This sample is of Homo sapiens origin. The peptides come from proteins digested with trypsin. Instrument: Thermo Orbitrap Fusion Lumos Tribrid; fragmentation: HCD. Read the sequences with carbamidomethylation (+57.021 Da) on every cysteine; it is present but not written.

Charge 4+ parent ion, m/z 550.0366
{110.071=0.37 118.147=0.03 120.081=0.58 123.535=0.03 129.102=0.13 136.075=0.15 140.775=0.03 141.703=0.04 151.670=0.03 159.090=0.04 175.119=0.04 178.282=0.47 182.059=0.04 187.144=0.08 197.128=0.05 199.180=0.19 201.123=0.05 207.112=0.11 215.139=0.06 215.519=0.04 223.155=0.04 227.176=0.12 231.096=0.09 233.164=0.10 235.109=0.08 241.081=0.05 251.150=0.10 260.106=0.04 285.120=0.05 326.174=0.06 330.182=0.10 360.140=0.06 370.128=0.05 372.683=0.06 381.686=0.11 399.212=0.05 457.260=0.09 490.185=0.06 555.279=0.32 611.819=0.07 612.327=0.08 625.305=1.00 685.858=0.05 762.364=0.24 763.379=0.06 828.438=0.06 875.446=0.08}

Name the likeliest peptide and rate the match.
* LLLTEEEFLSFLHPEHSR (99%)

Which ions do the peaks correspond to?
ion	m/z
y1	175.119
y3	399.212
y5	625.305
y6	762.364
y6++	381.686
y7	875.446
y9++	555.279
y10++	611.819
b2	227.176
b7	828.438
y6-H2O++	372.683
a2	199.180
internal LT-CO	187.144
internal LT-H2O	197.128
internal LS	201.123
internal SF-CO	207.112
internal LT	215.139
internal LH-CO	223.155
internal TE	231.096
internal SF	235.109
internal LH	251.150
internal TEE	360.140
immonium H	110.071
immonium F	120.081

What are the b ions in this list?
b2 and b7.

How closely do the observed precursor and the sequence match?
Compared with the calculated m/z (550.0377), the error amounts to -1.9 ppm.